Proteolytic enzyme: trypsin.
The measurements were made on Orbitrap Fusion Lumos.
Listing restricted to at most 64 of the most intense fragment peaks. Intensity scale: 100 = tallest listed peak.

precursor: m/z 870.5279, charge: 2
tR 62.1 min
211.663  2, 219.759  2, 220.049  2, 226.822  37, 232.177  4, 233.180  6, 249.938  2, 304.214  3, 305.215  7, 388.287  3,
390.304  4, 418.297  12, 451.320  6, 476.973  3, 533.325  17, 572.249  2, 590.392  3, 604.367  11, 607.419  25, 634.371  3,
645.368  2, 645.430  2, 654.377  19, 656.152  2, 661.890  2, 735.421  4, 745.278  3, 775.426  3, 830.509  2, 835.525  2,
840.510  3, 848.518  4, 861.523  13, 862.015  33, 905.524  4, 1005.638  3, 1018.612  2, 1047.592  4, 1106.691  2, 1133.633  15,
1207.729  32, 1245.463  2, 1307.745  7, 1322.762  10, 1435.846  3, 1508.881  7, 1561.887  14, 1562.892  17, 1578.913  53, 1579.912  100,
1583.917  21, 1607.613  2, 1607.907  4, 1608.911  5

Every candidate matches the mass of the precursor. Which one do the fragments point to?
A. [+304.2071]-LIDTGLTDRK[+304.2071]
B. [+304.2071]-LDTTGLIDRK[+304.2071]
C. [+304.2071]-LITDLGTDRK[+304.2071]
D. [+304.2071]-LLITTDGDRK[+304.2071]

B fits best.

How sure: 0.99
Peak identities: [(305.215, "tag ion"), (390.304, "a1"), (418.297, "b1"), (451.320, "y1"), (533.325, "b2"), (590.392, "y2-NH3"), (604.367, "y8++"), (607.419, "y2"), (634.371, "b3"), (645.368, "b9++"), (661.890, "y9++"), (735.421, "b4"), (835.525, "y4"), (861.523, "p-H2O++"), (862.015, "p-NH3++"), (905.524, "b6"), (1005.638, "y6"), (1018.612, "b7"), (1106.691, "y7"), (1133.633, "b8"), (1207.729, "y8"), (1322.762, "y9")]